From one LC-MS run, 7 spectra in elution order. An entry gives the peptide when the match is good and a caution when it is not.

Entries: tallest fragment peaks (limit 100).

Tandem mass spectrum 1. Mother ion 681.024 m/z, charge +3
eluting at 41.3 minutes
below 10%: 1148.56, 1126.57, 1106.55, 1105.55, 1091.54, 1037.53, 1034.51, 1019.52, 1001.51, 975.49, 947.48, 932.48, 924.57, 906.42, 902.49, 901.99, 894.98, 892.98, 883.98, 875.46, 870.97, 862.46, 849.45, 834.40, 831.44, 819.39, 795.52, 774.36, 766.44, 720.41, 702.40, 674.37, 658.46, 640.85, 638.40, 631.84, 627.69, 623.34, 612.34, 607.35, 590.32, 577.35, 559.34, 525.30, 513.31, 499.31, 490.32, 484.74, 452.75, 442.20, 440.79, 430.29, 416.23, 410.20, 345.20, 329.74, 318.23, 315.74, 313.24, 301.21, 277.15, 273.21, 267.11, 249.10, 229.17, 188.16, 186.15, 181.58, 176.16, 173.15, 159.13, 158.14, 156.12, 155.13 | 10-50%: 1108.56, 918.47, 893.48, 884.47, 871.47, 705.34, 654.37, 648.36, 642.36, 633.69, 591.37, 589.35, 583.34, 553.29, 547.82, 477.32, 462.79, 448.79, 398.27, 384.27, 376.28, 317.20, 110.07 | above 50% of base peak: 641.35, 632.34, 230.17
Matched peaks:
| m/z | ion |
|---|---|
| 376.28 | y1 |
| 477.32 | y2 |
| 591.37 | y3 |
| 720.41 | y4 |
| 849.45 | y5 |
| 301.21 | b1 |
| 658.46 | b2 |
| 329.74 | b2²⁺ |
| 795.52 | b3 |
| 398.27 | b3²⁺ |
| 924.57 | b4 |
| 462.79 | b4²⁺ |
| 513.31 | b5²⁺ |
| 702.40 | y4-H2O |
| 831.44 | y5-H2O |
| 918.47 | y6-H3PO4 |
| 1019.52 | y7-H3PO4 |
| 1148.56 | y8-H3PO4 |
| 547.82 | b6-H3PO4²⁺ |
| 612.34 | b7-H3PO4²⁺ |
| 774.36 | b9-NH3²⁺ |
| 273.21 | a1 |
| 648.36 | precursor-H3PO4³⁺ |
| 110.07 | H immonium |
| 230.17 | intact tag |
Sequence: (+229.16)-AK(+229.16)HETS(+79.97)EENTK(+229.16) (95%)
Modifications: a TMT 6/10/11-plex tag on the N-terminus, a TMT 6/10/11-plex tag on K2, phosphorylation on S6 and a TMT 6/10/11-plex tag on K11; Matched intensity: 34%; Protein: Eukaryotic translation initiation factor 3 subunit A (PF3D7_1212700, Q8I5S6); Position in protein: 1280-1290; Species: Plasmodium falciparum; Observed mass: 2040.050 Da

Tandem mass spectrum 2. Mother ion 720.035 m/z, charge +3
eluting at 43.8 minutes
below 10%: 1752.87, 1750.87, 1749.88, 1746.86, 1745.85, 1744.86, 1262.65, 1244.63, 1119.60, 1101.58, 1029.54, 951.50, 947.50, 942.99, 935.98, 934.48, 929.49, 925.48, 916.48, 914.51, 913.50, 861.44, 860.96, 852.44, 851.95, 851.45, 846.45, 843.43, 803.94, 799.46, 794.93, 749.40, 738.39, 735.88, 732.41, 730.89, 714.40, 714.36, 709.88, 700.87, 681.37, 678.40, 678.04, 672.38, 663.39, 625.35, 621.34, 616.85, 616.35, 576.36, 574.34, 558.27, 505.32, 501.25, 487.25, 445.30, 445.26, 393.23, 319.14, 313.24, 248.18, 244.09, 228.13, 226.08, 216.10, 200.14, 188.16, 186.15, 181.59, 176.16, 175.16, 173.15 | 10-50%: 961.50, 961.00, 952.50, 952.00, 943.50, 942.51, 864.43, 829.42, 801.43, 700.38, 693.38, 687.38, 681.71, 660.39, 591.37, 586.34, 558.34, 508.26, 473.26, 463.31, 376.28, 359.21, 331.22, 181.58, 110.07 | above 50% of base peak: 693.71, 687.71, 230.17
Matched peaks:
| m/z | ion |
|---|---|
| 376.28 | y1 |
| 463.31 | y2 |
| 591.37 | y3 |
| 843.43 | y12²⁺ |
| 359.21 | b1 |
| 473.26 | b2 |
| 586.34 | b3 |
| 700.38 | b4 |
| 829.42 | b5 |
| 942.51 | b6 |
| 1029.54 | b7 |
| 1244.63 | b9 |
| 700.87 | b10²⁺ |
| 445.30 | y2-H2O |
| 574.34 | y3-NH3 |
| 660.39 | y4-H3PO4 |
| 616.35 | y9-H3PO4²⁺ |
| 851.45 | y13-H3PO4²⁺ |
| 925.48 | b6-NH3 |
| 331.22 | a1 |
| 445.26 | a2 |
| 558.34 | a3 |
| 801.43 | a5 |
| 914.51 | a6 |
| 687.38 | precursor-H3PO4³⁺ |
| 714.36 | precursor-NH3³⁺ |
| 230.17 | intact tag |
Sequence: (+229.16)-ENINEISTNRS(+79.97)QSK(+229.16) (85%); or (+229.16)-ENINEIST(+79.97)NRSQSK(+229.16) (10%)
Modifications: a TMT 6/10/11-plex tag on the N-terminus, phosphorylation on S11 and a TMT 6/10/11-plex tag on K14; Matched intensity: 42%; Protein: FHA domain-containing protein, putative (PF3D7_1307800, Q8IEN7); Position in protein: 65-78; Species: Plasmodium falciparum; Observed mass: 2157.083 Da

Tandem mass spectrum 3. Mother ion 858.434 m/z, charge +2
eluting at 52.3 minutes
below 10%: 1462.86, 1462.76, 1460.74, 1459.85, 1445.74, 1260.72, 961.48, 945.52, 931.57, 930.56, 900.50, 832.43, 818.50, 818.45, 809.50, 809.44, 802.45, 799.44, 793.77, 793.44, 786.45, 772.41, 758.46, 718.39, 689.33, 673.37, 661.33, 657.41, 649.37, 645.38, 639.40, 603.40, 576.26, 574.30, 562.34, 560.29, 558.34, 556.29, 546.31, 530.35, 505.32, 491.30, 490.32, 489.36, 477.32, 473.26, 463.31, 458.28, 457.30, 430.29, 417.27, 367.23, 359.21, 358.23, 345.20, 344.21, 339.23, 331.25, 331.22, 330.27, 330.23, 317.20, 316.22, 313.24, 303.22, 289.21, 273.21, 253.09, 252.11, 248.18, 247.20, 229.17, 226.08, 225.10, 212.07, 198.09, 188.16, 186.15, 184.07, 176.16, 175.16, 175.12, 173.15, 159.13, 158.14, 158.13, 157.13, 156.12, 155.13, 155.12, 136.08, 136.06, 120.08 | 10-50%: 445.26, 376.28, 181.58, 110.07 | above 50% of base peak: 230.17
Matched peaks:
| m/z | ion |
|---|---|
| 376.28 | y1 |
| 505.32 | y2 |
| 562.34 | y3 |
| 649.37 | y4 |
| 344.21 | b1 |
| 473.26 | b2 |
| 574.30 | b3 |
| 673.37 | b4 |
| 786.45 | b5 |
| 900.50 | b6 |
| 718.39 | y5-H3PO4 |
| 832.43 | y6-H3PO4 |
| 945.52 | y7-H3PO4 |
| 556.29 | b3-H2O |
| 316.22 | a1 |
| 445.26 | a2 |
| 546.31 | a3 |
| 645.38 | a4 |
| 758.46 | a5 |
| 809.44 | precursor-H3PO4²⁺ |
| 230.17 | intact tag |
Sequence: (+229.16)-NETVLNS(+79.97)SGEK(+229.16) (95%)
Modifications: a TMT 6/10/11-plex tag on the N-terminus, phosphorylation on S7 and a TMT 6/10/11-plex tag on K11; Matched intensity: 47%; Protein: THUMP domain-containing protein (PF3D7_1249100, Q8I4U3); Position in protein: 306-316; Species: Plasmodium falciparum; Observed mass: 1714.853 Da

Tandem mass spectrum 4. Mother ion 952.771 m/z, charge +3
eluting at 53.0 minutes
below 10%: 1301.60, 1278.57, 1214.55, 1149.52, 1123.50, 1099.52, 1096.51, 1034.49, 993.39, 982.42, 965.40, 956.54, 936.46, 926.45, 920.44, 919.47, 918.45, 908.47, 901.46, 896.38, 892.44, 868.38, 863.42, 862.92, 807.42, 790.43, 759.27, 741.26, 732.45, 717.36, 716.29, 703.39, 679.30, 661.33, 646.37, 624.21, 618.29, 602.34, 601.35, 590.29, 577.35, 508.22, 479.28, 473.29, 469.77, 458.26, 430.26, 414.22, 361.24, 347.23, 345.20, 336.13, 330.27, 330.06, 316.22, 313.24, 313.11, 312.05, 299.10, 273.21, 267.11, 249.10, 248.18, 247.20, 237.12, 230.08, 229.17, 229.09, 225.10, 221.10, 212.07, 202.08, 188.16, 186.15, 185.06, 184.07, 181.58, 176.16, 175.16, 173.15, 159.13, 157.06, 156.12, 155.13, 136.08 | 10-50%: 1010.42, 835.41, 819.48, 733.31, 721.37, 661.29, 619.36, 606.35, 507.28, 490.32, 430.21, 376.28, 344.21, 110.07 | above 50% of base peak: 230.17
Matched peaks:
| m/z | ion |
|---|---|
| 376.28 | y1 |
| 490.32 | y2 |
| 577.35 | y3 |
| 344.21 | b1 |
| 458.26 | b2 |
| 618.29 | b3 |
| 733.31 | b4 |
| 896.38 | b5 |
| 1010.42 | b6 |
| 1123.50 | b7 |
| 862.92 | b10²⁺ |
| 920.44 | b11²⁺ |
| 473.29 | y2-NH3 |
| 646.37 | y4-H3PO4 |
| 703.39 | y5-H3PO4 |
| 790.43 | y6-H3PO4 |
| 919.47 | y7-H3PO4 |
| 1034.49 | y8-H3PO4 |
| 1149.52 | y9-H3PO4 |
| 1278.57 | y10-H3PO4 |
| 716.29 | b4-NH3 |
| 993.39 | b6-NH3 |
| 316.22 | a1 |
| 430.26 | a2 |
| 590.29 | a3 |
| 868.38 | a5 |
| 982.42 | a6 |
| 602.34 | int K(+229.16)ED |
| 717.36 | int K(+229.16)EDD |
| 136.08 | Y immonium |
| 230.17 | intact tag |
| 863.42 | b10²⁺ isotope |
Sequence: (+229.16)-NNC(+57.02)DYNIK(+229.16)EDDESGS(+79.97)SNK(+229.16) (75%); or (+229.16)-NNC(+57.02)DYNIK(+229.16)EDDES(+79.97)GSSNK(+229.16) (20%)
Protein: HECT-type E3 ubiquitin transferase (PF3D7_0704600, C0H4K6); Position in protein: 1518-1535; Species: Plasmodium falciparum; Observed mass: 2855.291 Da

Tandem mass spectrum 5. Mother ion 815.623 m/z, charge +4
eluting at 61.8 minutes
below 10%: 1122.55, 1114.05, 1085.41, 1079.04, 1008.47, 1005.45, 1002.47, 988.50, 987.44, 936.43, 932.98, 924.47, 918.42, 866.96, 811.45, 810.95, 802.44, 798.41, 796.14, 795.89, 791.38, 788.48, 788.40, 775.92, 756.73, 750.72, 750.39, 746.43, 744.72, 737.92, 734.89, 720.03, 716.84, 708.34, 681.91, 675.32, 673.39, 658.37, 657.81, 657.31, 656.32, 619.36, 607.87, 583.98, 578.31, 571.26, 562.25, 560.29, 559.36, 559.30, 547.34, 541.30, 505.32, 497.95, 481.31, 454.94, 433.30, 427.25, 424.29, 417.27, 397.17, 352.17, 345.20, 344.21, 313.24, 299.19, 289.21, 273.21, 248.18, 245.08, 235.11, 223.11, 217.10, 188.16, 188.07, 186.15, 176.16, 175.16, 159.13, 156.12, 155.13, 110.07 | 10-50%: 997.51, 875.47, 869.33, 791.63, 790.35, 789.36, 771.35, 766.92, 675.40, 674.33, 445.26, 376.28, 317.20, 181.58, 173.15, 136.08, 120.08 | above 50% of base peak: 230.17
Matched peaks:
| m/z | ion |
|---|---|
| 376.28 | y1 |
| 424.29 | y3²⁺ |
| 481.31 | y4²⁺ |
| 559.36 | y5²⁺ |
| 681.91 | y7²⁺ |
| 454.94 | y7³⁺ |
| 746.43 | y8²⁺ |
| 497.95 | y8³⁺ |
| 810.95 | y9²⁺ |
| 875.47 | y10²⁺ |
| 583.98 | y10³⁺ |
| 932.98 | y11²⁺ |
| 997.51 | y12²⁺ |
| 1079.04 | y13²⁺ |
| 317.20 | b1 |
| 445.26 | b2 |
| 559.30 | b3 |
| 674.33 | b4 |
| 789.36 | b5 |
| 936.43 | b6 |
| 607.87 | y6-NH3²⁺ |
| 673.39 | y7-NH3²⁺ |
| 737.92 | y8-NH3²⁺ |
| 802.44 | y9-NH3²⁺ |
| 866.96 | y10-NH3²⁺ |
| 924.47 | y11-NH3²⁺ |
| 988.50 | y12-H2O²⁺ |
| 427.25 | b2-H2O |
| 541.30 | b3-H2O |
| 656.32 | b4-H2O |
| 657.31 | b4-NH3 |
| 771.35 | b5-H2O |
| 918.42 | b6-H2O |
| 1005.45 | b7-H3PO4 |
| 1085.41 | b7-H2O |
| 289.21 | a1 |
| 417.27 | a2 |
| 245.08 | int ED |
| 120.08 | F immonium |
| 136.08 | Y immonium |
| 230.17 | intact tag |
| 811.45 | y9²⁺ isotope |
Sequence: (+229.16)-SQNDDFS(+79.97)YEDEEEMNRNNK(+229.16)K(+229.16) (80%); or (+229.16)-S(+79.97)QNDDFSYEDEEEMNRNNK(+229.16)K(+229.16) (15%)
Protein: Uncharacterized protein (PF3D7_0307700, O97255); Position in protein: 1624-1643; Species: Plasmodium falciparum; Observed mass: 3258.463 Da

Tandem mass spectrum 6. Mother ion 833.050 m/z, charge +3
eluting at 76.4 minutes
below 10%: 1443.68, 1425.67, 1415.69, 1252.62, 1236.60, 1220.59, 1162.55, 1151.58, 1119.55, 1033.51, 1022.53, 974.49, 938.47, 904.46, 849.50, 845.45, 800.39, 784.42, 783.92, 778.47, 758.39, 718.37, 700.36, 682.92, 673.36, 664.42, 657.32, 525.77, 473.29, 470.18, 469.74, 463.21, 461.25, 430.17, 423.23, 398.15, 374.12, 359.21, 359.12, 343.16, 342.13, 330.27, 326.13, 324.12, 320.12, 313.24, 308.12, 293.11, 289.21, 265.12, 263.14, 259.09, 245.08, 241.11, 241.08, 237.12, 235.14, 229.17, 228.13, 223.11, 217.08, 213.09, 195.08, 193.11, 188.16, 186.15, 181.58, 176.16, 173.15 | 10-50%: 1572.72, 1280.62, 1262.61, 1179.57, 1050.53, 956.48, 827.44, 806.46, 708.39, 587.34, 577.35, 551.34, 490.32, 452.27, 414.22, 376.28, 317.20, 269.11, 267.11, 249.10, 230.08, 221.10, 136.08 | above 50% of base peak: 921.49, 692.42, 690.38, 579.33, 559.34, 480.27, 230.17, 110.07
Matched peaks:
| m/z | ion |
|---|---|
| 376.28 | y1 |
| 490.32 | y2 |
| 657.32 | y3 |
| 463.21 | y5²⁺ |
| 317.20 | b1 |
| 480.27 | b2 |
| 579.33 | b3 |
| 692.42 | b4 |
| 806.46 | b5 |
| 921.49 | b6 |
| 1050.53 | b7 |
| 1179.57 | b8 |
| 1280.62 | b9 |
| 1443.68 | b10 |
| 1572.72 | b11 |
| 473.29 | y2-NH3 |
| 559.34 | y3-H3PO4 |
| 690.38 | y4-H3PO4 |
| 827.44 | y5-H3PO4 |
| 414.22 | y5-H3PO4²⁺ |
| 956.48 | y6-H3PO4 |
| 1119.55 | y7-H3PO4 |
| 1220.59 | y8-H3PO4 |
| 904.46 | b6-NH3 |
| 1033.51 | b7-NH3 |
| 1162.55 | b8-NH3 |
| 1262.61 | b9-H2O |
| 1425.67 | b10-H2O |
| 289.21 | a1 |
| 452.27 | a2 |
| 551.34 | a3 |
| 664.42 | a4 |
| 778.47 | a5 |
| 1022.53 | a7 |
| 1151.58 | a8 |
| 1252.62 | a9 |
| 1415.69 | a10 |
| 800.39 | precursor-H3PO4³⁺ |
| 217.08 | int DE-CO |
| 228.13 | int LN |
| 230.08 | int ND |
| 235.14 | int YV-CO |
| 237.12 | int TY-CO |
| 241.08 | int EE-H2O |
| 241.11 | int HM-CO |
| 245.08 | int DE |
| 249.10 | int EH-H2O |
| 259.09 | int EE |
| 263.14 | int YV |
| 265.12 | int TY |
| 267.11 | int EH |
| 269.11 | int HM |
| 293.11 | int YE |
| 343.16 | int LND |
| 359.12 | int NDE |
| 374.12 | int DEE |
| 398.15 | int EHM |
| 430.17 | int YEH |
| 110.07 | H immonium |
| 136.08 | Y immonium |
| 230.17 | intact tag |
Sequence: (+229.16)-SYVLNDEETYEHMS(+79.97)NK(+229.16) (99%)
Modifications: a TMT 6/10/11-plex tag on the N-terminus, phosphorylation on S14 and a TMT 6/10/11-plex tag on K16; Matched intensity: 84%; Protein: Uncharacterized protein (PF3D7_0310900, O77357); Position in protein: 450-465; Species: Plasmodium falciparum; Observed mass: 2496.128 Da

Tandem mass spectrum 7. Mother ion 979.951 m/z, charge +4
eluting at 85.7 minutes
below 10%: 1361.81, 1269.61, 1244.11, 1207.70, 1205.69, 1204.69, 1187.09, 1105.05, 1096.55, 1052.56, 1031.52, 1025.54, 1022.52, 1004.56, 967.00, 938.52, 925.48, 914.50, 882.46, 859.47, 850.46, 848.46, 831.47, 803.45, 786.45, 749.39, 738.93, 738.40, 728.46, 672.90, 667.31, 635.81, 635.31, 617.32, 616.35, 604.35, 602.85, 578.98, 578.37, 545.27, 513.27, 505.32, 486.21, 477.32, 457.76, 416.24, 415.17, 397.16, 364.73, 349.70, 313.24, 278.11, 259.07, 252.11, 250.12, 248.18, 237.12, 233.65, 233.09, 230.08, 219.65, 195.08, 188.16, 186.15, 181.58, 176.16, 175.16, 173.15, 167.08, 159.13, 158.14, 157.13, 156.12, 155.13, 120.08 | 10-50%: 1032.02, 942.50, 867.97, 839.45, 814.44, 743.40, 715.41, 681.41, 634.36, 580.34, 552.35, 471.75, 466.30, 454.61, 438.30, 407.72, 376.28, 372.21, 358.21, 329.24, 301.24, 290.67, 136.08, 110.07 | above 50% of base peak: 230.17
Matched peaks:
| m/z | ion |
|---|---|
| 376.28 | y1 |
| 505.32 | y2 |
| 634.36 | y3 |
| 749.39 | y4 |
| 848.46 | y5 |
| 1004.56 | y6 |
| 1361.81 | y7 |
| 681.41 | y7²⁺ |
| 454.61 | y7³⁺ |
| 738.93 | y8²⁺ |
| 803.45 | y9²⁺ |
| 867.97 | y10²⁺ |
| 578.98 | y10³⁺ |
| 925.48 | y11²⁺ |
| 617.32 | y11³⁺ |
| 329.24 | b1 |
| 466.30 | b2 |
| 233.65 | b2²⁺ |
| 580.34 | b3 |
| 290.67 | b3²⁺ |
| 743.40 | b4 |
| 372.21 | b4²⁺ |
| 814.44 | b5 |
| 407.72 | b5²⁺ |
| 942.50 | b6 |
| 471.75 | b6²⁺ |
| 545.27 | b7²⁺ |
| 667.31 | b9²⁺ |
| 616.35 | y3-H2O |
| 672.90 | y7-NH3²⁺ |
| 967.00 | y12-H3PO4²⁺ |
| 1031.52 | y13-H3PO4²⁺ |
| 1105.05 | y14-H3PO4²⁺ |
| 1025.54 | b7-CH4SO |
| 1269.61 | b9-CH4SO |
| 301.24 | a1 |
| 438.30 | a2 |
| 552.35 | a3 |
| 715.41 | a4 |
| 786.45 | a5 |
| 914.50 | a6 |
| 230.08 | int DN |
| 250.12 | int NY-CO |
| 252.11 | int HN |
| 278.11 | int NY |
| 415.17 | int HNY |
| 486.21 | int HNYA |
| 728.46 | int DK(+229.16)RV |
| 110.07 | H immonium |
| 120.08 | F immonium |
| 136.08 | Y immonium |
| 230.17 | intact tag |
| 1032.02 | y13-H3PO4²⁺ isotope |
Sequence: (+229.16)-VHNYAQM(+15.99)EDNYFET(+79.97)DEEDK(+229.16)RVDEEK(+229.16) (99%)
Modifications: a TMT 6/10/11-plex tag on the N-terminus, oxidation on M7, phosphorylation on T14, a TMT 6/10/11-plex tag on K19 and a TMT 6/10/11-plex tag on K25; Matched intensity: 76%; Protein: Chromodomain-helicase-DNA-binding protein 1 homolog, putative (PF3D7_1023900, Q8IJG6); Position in protein: 928-952; Species: Plasmodium falciparum; Observed mass: 3915.775 Da

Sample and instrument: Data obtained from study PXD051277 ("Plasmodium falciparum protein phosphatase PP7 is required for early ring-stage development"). Species sampled: Plasmodium falciparum 3D7. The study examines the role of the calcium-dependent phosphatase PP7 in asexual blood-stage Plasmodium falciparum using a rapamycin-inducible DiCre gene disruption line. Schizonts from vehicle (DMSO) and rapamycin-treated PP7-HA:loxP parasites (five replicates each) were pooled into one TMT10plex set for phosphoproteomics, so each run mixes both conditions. Sample conditions: strain: 3D7 DiCre PP7-HA:loxP; material: schizonts (saponin-lysed parasite pellet); medium: RPMI 1640 with Albumax II in human erythrocytes; extract: SMOAC phosphopeptide enrichment, basic reversed-phase fractionation; tmt channels: vehicle (DMSO) vs rapamycin-induced PP7 disruption, 5 each; fraction: fraction 4. Digest: trypsin. Note that the data were acquired on Orbitrap Eclipse with HCD fragmentation.